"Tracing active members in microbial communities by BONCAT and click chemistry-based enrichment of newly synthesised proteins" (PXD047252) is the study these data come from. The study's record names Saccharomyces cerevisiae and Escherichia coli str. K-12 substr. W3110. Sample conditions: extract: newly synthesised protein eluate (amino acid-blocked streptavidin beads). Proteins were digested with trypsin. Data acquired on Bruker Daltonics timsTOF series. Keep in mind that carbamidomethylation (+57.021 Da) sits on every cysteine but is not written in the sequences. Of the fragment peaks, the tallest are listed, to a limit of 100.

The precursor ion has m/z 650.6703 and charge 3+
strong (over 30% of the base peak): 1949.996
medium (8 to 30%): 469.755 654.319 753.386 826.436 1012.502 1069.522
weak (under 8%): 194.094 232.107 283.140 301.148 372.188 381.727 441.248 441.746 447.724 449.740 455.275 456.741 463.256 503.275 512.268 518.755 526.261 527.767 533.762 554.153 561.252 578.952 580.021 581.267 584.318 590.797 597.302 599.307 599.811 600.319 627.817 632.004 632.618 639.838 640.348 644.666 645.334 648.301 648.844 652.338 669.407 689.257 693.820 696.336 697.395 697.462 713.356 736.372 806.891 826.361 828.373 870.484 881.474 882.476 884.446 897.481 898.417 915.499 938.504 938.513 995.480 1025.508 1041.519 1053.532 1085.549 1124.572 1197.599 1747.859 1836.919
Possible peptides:
1. IANRELEAN[Deamidated]GKVGATYSR, 99%
Mods: deamidation on N9
Elemental formula: C82H136N26O29
Calculated monoisotopic mass: 1948.9967 Da
Backbone bonds with an ion: 12 of 17
Taxon: Escherichia coli
Measured neutral mass: 1948.989 Da
Order taken from the database: A2-R4, T15-R18
Peak labels: 1949.996 = parent | 654.319 = y6 | 753.386 = y7 | 1069.522 = b10 | 1012.502 = b9 | 826.436 = b7 | 469.755 = y9++ | 1124.572 = y11 | 897.481 = b8 | 1836.919 = y17 | 697.395 = b6 | 648.844 = b12++ | 597.302 = y5 | 526.261 = y4 | 1053.532 = y10 | 995.480 = b9-NH3 | 639.838 = b12-H2O++ | 1747.859 = y16-H2O | 644.666 = parent-H2O+++ | 441.248 = y8++ | 599.811 = b11++ 13C | 599.307 = b11++ | 938.504 = y9 | 301.148 = int N[Deamidated]GK | 584.318 = b5 | 590.797 = b11-NH3++ | 1197.599 = b11 | 640.348 = b12-NH3++ | 455.275 = b4 | 736.372 = y7-NH3 | 518.755 = y10-NH3++ | 669.407 = a6 | 372.188 = int AN[Deamidated]GK | 881.474 = y8